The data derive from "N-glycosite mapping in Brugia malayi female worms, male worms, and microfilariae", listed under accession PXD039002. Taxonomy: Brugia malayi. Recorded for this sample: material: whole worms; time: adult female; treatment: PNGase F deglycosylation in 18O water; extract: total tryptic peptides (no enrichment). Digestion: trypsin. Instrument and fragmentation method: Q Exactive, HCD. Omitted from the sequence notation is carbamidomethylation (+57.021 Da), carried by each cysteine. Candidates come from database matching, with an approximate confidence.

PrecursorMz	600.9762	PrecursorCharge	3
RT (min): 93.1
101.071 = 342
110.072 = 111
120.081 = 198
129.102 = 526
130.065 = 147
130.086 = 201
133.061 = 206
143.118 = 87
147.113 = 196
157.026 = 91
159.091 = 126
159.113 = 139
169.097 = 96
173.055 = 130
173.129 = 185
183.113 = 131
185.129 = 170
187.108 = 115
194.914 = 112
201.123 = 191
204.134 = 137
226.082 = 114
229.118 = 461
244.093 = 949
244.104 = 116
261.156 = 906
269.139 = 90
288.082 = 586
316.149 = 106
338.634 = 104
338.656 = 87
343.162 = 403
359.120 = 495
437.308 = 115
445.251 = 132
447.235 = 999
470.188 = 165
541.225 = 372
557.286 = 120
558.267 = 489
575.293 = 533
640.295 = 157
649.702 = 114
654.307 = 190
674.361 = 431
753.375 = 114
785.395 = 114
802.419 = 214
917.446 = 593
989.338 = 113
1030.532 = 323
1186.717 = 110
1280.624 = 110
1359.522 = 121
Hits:
- VSIDGDAIIDQVQWGGK [very strong, 99%]
Error: +0.8 ppm
Bonds covered: 10 of 16
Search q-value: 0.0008
Protein: Galectin (Bma-lec-3, A0A4E9FEV9)
Position in protein: 131-147
Residues the ladder does not order: V1-S2, I3-I8
Fragment matches: 147.113 [y1] | 204.134 [y2] | 261.156 [y3] | 447.235 [y4] | 575.293 [y5] | 674.361 [y6] | 802.419 [y7] | 917.446 [y8] | 1030.532 [y9] | 187.108 [b2] | 129.102 [y1-H2O] | 130.086 [y1-NH3] | 558.267 [y5-NH3] | 785.395 [y7-NH3] | 169.097 [b2-H2O] | 640.295 [b7-H2O] | 753.375 [b8-H2O] | 159.113 [a2] | 173.055 [int DG] | 173.129 [int SI-CO] | 183.113 [int SI-H2O] | 185.129 [int AI] | 201.123 [int SI] | 229.118 [int ID] | 244.093 [int DQ] | 288.082 [int DGD] | 316.149 [int SID] | 343.162 [int DQV] | 359.120 [int DGDA] | 101.071 [Imm-Q] | 159.091 [Imm-W]